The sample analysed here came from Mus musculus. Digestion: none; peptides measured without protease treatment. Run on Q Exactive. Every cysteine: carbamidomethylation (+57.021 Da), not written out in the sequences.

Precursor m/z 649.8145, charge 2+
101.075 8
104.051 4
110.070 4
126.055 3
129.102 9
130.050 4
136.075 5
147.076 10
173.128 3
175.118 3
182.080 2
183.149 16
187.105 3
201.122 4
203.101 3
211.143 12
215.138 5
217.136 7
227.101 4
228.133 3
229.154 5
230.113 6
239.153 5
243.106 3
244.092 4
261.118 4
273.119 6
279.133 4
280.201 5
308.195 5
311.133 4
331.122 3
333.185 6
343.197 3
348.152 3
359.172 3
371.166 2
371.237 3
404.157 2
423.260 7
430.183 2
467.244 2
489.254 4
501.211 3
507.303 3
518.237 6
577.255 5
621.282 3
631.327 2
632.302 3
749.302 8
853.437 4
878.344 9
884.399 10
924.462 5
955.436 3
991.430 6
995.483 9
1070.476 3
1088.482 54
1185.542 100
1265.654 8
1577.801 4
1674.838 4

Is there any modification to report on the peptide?
No modifications to list.

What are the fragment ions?
175.12 → y1 +R
333.19 → y3 +AS
577.26 → y5 +ED
749.30 → y7 +GD
878.34 → y8 +E
991.43 → y9 +L
1088.48 → y10 +P
1185.54 → y11 +P
211.14 → b2 +IP
308.20 → b3 +P
1070.48 → y10-H2O
183.15 → a2
280.20 → a3

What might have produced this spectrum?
{"IPPLEGDEDASR": "near certain"}

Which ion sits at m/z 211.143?
That's b2 at m/z 211.143, in other words the first 2 residues (IP), charge 1+.

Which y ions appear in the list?
y1, y3, y5, y7, y8, y9, y10 and y11.